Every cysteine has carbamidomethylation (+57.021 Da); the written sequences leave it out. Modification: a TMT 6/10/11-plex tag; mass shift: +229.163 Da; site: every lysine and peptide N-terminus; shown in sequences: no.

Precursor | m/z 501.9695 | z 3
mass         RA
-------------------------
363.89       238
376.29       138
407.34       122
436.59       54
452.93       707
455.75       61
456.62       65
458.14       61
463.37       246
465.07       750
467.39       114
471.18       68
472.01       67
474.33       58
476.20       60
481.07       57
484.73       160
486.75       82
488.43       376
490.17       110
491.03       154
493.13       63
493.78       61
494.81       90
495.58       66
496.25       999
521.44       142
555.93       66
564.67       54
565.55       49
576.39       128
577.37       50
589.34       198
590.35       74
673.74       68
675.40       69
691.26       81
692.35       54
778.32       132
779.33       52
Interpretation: FVIHSDLSK
Assignment confidence: 99%
Modified residues: only the fixed ones; Intensity explained: 55%; Cleavages seen: 7 of 8; Protein's organism: Homo sapiens; Order taken from the database: F1-V2
Labelled peaks: [(376.29, "y1"), (463.37, "y2"), (576.39, "y3"), (691.26, "y4"), (778.32, "y5"), (476.20, "b2"), (589.34, "b3"), (363.89, "b4(2+)"), (407.34, "b5(2+)"), (465.07, "b6(2+)"), (521.44, "b7(2+)"), (496.25, "parent-H2O(3+)"), (577.37, "y3 isotope"), (590.35, "b3 isotope"), (779.33, "y5 isotope")]

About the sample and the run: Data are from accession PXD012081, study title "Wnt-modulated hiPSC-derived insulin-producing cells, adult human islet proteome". This sample is of Homo sapiens origin. Conditions of this sample: run type: fraction series; material: hiPSC-derived pancreatic endocrine cells and adult pancreatic islets (mixed in TMT pool); extract: basic pH reversed-phase peptide fraction. Digestion of the proteins employed trypsin. These are CID spectra acquired on Orbitrap Fusion. The fragment scans are low resolution (about ±0.5 m/z).